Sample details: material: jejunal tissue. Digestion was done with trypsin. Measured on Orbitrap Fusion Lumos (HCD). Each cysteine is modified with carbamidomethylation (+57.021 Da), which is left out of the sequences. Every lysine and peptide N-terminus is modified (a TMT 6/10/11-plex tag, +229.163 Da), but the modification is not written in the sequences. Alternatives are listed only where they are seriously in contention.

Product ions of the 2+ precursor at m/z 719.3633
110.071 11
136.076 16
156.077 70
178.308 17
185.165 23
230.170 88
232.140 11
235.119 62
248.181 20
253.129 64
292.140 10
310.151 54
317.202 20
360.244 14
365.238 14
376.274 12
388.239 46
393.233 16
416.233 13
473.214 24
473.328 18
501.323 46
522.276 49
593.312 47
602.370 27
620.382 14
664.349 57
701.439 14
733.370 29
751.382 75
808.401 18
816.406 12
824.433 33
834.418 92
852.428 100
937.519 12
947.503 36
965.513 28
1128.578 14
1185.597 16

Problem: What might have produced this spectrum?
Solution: YEAASTIYGPH
Estimated confidence: 0.99

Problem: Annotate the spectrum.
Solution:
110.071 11 Imm-H
136.076 16 Imm-Y
156.077 70 y1
178.308 17 ?
185.165 23 ?
230.170 88 cleaved tag
232.140 11 ?
235.119 62 y2-H2O
248.181 20 ?
253.129 64 y2
292.140 10 y3-H2O
310.151 54 y3
317.202 20 ?
360.244 14 ?
365.238 14 a1
376.274 12 ?
388.239 46 ?
393.233 16 b1
416.233 13 ?
473.214 24 y4
473.328 18 ?
501.323 46 ?
522.276 49 b2
593.312 47 b3
602.370 27 ?
620.382 14 ?
664.349 57 b4
701.439 14 ?
733.370 29 b5-H2O
751.382 75 b5
808.401 18 ?
816.406 12 ?
824.433 33 a6
834.418 92 b6-H2O
852.428 100 b6
937.519 12 a7
947.503 36 b7-H2O
965.513 28 b7
1128.578 14 b8
1185.597 16 b9

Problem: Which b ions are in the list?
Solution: b1, b2, b3, b4, b5, b6, b7, b8 and b9.

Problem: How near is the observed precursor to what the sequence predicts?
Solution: Error -1.3 ppm vs. calculated m/z 719.3642.